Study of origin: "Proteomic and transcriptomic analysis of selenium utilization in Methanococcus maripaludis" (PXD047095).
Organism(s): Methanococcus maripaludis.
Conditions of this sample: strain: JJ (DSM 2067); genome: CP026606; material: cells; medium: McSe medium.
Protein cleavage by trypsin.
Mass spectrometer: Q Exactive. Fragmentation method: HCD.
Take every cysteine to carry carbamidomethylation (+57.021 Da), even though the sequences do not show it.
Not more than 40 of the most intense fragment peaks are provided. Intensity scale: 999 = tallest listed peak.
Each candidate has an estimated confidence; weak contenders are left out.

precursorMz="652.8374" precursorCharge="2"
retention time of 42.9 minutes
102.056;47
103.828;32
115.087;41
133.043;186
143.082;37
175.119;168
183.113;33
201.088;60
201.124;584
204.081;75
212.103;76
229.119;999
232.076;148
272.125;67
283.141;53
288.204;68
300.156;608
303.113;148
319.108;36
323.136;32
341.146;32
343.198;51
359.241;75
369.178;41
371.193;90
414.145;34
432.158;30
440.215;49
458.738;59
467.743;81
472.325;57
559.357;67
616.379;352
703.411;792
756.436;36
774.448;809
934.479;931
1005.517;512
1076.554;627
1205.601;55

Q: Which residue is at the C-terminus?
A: Arginine (R).

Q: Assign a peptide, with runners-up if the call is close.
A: VEAACASGSLALR
Probability: 0.99
Competing matches: none found

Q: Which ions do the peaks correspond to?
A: [(229.119, "b2"), (934.479, "y9"), (774.448, "y8"), (703.411, "y7"), (1076.554, "y11"), (300.156, "b3"), (201.124, "a2"), (1005.517, "y10"), (616.379, "y6"), (133.043, "C(cam) immonium"), (175.119, "y1"), (232.076, "int AC"), (303.113, "int AAC"), (371.193, "b4"), (467.743, "y9^2"), (204.081, "int AC-CO"), (359.241, "y3"), (288.204, "y2"), (559.357, "y5"), (272.125, "int EAA"), (201.088, "int EA"), (458.738, "y9-H2O^2"), (472.325, "y4"), (1205.601, "y12"), (343.198, "a4"), (102.056, "E immonium"), (115.087, "int AA-CO"), (143.082, "int AA"), (756.436, "y8-H2O"), (319.108, "int CAS"), (432.158, "int EAAC")]